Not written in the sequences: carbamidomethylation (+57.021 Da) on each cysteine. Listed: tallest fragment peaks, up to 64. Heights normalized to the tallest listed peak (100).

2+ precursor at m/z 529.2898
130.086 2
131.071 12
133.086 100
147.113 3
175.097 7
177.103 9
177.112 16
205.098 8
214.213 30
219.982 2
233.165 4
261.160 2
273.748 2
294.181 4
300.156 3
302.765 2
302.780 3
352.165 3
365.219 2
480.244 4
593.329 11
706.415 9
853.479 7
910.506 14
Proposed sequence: FGFLLDAFK
Conf.: near certain
Modified residues: none
Elemental formula: C54H76N10O12
Calculated mass: 1056.5644 Da
Error: +0.6 ppm
Bonds covered: 8 of 8
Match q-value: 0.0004
Observed mass: 1056.565 Da
Order not shown by the fragments: none
Fragment matches:
  910.506 y8
  593.329 y5
  706.415 y6
  177.103 a2
  205.098 b2
  853.479 y7
  480.244 y4
  294.181 y2
  300.156 internal LDA
  352.165 b3
  147.113 y1
  365.219 y3
  130.086 y1-NH3

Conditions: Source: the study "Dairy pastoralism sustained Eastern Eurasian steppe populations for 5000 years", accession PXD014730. Recorded for this sample: organism: Homo sapiens (ancient); material: dental calculus; extract: demineralized, SP3 protein extraction. Protease used: trypsin. MS instrument: Q Exactive.